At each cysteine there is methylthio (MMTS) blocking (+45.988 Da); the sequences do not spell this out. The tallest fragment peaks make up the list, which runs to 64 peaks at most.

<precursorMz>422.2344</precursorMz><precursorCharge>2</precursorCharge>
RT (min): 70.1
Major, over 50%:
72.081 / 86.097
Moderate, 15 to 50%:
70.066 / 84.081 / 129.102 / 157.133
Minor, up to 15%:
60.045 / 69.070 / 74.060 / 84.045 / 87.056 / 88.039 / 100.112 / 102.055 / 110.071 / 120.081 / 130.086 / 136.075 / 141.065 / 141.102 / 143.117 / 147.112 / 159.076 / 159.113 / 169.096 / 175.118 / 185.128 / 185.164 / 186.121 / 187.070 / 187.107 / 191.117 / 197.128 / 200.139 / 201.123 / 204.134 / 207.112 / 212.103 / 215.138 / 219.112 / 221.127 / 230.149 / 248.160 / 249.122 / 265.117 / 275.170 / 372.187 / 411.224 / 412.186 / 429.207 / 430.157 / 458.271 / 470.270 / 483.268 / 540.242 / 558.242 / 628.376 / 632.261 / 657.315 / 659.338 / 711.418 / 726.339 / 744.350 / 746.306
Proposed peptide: AITFYTK
Est. probability: 80%
Next best: other (20%)
Peaks accounted for: 147.112 y1 | 248.160 y2 | 411.224 y3 | 659.338 y5 | 185.128 b2 | 129.102 y1-H2O | 130.086 y1-NH3 | 230.149 y2-H2O | 157.133 a2 | 412.186 TFY internal | 74.060 imm. T | 84.081 imm. K-NH3 | 86.097 imm. L/I | 120.081 imm. F | 136.075 imm. Y

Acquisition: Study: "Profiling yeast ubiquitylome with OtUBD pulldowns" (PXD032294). The sample comes from Saccharomyces cerevisiae. Experimental condition: material: whole cell lysate, affinity pulldown eluate; medium: YPD; time: mid-exponential phase. Cleavage enzyme: trypsin. Instrument = Q Exactive.